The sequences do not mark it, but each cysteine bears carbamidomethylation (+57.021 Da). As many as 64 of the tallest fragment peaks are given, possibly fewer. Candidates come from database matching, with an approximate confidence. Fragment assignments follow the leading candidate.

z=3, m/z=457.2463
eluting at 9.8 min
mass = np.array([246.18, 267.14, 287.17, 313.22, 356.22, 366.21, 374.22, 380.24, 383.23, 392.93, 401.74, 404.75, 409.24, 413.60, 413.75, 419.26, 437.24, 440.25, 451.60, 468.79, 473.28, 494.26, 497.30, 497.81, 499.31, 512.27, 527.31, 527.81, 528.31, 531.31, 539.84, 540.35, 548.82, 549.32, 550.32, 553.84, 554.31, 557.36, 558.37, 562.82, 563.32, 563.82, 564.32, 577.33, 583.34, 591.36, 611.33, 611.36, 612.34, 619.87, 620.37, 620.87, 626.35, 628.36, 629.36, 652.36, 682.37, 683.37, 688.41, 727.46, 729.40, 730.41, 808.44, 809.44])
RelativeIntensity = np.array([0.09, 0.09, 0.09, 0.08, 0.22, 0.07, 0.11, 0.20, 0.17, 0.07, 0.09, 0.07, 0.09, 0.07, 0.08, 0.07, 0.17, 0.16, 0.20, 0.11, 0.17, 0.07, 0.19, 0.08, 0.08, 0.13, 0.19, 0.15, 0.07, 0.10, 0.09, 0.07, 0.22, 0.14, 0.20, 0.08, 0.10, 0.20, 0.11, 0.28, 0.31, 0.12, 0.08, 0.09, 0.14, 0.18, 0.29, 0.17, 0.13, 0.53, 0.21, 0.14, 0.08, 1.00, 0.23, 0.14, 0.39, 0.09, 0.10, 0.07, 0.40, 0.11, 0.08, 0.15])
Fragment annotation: 246.18 = y2 | 383.23 = y3 | 512.27 = y4 | 611.33 = y5 | 682.37 = y6 | 527.31 = y10^2 | 591.36 = y11^2 | 374.22 = b4 | 473.28 = b5 | 688.41 = b7 | 380.24 = b8^2 | 562.82 = b11^2 | 366.21 = y3-NH3 | 356.22 = b4-H2O | 553.84 = b11-H2O^2 | 451.60 = precursor-H2O^3 | 683.37 = y6 isotope
Proposed peptide: MGKGVSKAVEHIN (confidence 99%)
Mods: none | Chemical formula: C58H100N18O18S | Matched intensity: 29% | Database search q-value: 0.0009 | Measured neutral mass: 1368.717 Da | Cleavage: one end was not made by the enzyme | Residues the ladder does not order: M1-G2, S6-K7, I12-N13

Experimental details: Organism of origin: Homo sapiens. Recorded for this sample: material: neural retina; clinical group: healthy (no visual impairment). Digested with chymotrypsin. MS/MS acquired on timsTOF Pro 2. Fragment m/z values are accurate only to about 0.5.